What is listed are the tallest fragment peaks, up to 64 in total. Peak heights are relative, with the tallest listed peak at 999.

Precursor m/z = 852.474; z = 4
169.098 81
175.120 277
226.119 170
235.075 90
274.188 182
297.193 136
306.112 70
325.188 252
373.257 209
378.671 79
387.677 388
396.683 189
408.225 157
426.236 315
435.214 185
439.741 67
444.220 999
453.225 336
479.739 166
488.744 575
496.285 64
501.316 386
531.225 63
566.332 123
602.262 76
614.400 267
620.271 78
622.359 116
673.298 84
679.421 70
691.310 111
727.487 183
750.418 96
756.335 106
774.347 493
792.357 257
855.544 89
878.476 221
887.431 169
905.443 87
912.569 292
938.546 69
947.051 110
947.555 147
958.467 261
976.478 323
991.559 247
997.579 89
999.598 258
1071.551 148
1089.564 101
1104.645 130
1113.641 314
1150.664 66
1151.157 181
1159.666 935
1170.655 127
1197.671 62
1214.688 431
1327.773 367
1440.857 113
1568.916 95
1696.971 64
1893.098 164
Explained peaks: y(1) 175.120; y(2) 274.188; y(3) 373.257; y(4) 501.316; y(5) 614.400; y(6) 727.487; y(7) 855.544; y(8) 912.569; y(9) 999.598; y(10) 1113.641; y(11) 1214.688; y(12) 1327.773; y(13) 1440.857; y(14) 1568.916; y(15) 1696.971; y(17) 1893.098; y(17)(2+) 947.051; y(18)(2+) 997.579; y(22)(2+) 1159.666; b(2) 235.075; b(3) 306.112; b(7) 620.271; b(8) 691.310; b(9) 792.357; b(10) 905.443; b(11) 976.478; b(12) 1089.564; y(11)-NH3 1197.671; y(17)-NH3(2+) 938.546; y(22)-H2O(2+) 1150.664; y(22)-NH3(2+) 1151.157; b(6)-H2O 531.225; b(7)-H2O 602.262; b(8)-H2O 673.298; b(9)-H2O 774.347; b(10)-H2O 887.431; b(11)-H2O 958.467; b(12)-H2O 1071.551; internal PA 169.098; internal PAG 226.119; internal PVQ 325.188; internal TPVQ 426.236; internal PVQQI 566.332; internal PVQQIL 679.421; y(17)(2+) iso1 947.555
Likeliest peptide: M[Oxidation]SAAATAATLALPAGVTPVQQILTNSGQLLQVVR
Match confidence: almost certain, 99%
Formula: C148H256N42O47S
Theoretical neutral mass: 3405.8654 Da
Explained intensity: 67%
Source protein: Transcription initiation factor IIA subunit 1 (GTF2A1, P52655)
Protein positions: 134-167
Organism: Homo sapiens
Precursor neutral mass: 3405.867 Da
Residues the ladder does not order: M1-S2, A4-A7, P13-V16, P18-V19

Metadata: Material from Homo sapiens was analysed. Ion dissociation was performed by HCD.